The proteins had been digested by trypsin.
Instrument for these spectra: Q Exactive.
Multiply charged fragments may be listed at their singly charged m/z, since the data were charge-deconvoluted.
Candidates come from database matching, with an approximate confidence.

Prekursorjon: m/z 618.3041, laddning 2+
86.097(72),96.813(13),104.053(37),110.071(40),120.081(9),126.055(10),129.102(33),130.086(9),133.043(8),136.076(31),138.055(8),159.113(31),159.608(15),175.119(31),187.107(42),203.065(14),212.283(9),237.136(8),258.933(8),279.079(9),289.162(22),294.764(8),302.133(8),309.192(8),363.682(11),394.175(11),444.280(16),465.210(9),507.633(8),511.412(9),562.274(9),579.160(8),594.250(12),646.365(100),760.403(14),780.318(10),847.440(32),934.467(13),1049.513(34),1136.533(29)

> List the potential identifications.
VSDSSNPFLNR
Est. probability: 99%

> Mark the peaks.
86.097 L/I immonium, 120.081 F immonium, 159.113 a2, 175.119 y1, 187.107 b2, 203.065 int(SD), 289.162 y2, 302.133 b3, 646.365 y5, 760.403 y6, 847.440 y7, 934.467 y8, 1049.513 y9, 1136.533 y10

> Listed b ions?
b2 and b3.